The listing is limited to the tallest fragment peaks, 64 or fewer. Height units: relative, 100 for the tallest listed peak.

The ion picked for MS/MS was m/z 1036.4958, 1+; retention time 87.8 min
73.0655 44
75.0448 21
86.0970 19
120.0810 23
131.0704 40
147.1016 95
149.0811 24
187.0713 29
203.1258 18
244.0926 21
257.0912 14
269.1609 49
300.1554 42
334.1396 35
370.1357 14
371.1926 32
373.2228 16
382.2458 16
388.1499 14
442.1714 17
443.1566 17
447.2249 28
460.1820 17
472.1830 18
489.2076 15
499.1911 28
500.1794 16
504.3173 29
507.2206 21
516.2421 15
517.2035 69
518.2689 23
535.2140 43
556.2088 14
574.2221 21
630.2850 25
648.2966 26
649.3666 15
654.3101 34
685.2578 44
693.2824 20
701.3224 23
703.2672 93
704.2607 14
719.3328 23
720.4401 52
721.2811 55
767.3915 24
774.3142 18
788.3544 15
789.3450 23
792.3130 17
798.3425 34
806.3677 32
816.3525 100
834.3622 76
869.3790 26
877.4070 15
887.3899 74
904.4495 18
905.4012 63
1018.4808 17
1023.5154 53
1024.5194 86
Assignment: GEGGSFGELAL
ID confidence: 99%
Chemical formula: C45H69N11O17 | From protein: cAMP-dependent protein kinase type I-alpha regulatory subunit (PRKAR1A, P10644) | Position in protein: 195-205 | Neutral mass: 1035.489 Da
Assignments:
816.3525,b9-H2O
703.2672,b8-H2O
834.3622,b9
887.3899,b10-H2O
517.2035,b6-H2O
905.4012,b10
721.2811,b8
535.2140,b6
300.1554,internal GEL
334.1396,internal FGE
371.1926,internal GELA
806.3677,a9
187.0713,b2
447.2249,internal FGEL
120.0810,Imm-F
574.2221,b7-H2O
507.2206,a6
244.0926,b3
693.2824,a8
86.0970,Imm-L/I
1018.4808,parent-H2O
877.4070,a10
388.1499,b5
370.1357,b5-H2O

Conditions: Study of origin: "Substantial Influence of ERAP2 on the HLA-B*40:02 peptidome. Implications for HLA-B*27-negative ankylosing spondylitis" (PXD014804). Origin (species): Homo sapiens. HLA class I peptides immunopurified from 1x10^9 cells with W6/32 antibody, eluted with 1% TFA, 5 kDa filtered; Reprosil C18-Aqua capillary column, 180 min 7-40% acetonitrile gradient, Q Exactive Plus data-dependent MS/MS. The sample: strain: HMy2.C1R transfected with HLA-B*40:02; material: B lymphoblastoid cells; extract: HLA class I-bound peptides (W6/32 immunoaffinity, acid elution). Which protease was used? None; the peptides were measured undigested. Fragmentation was carried out by HCD.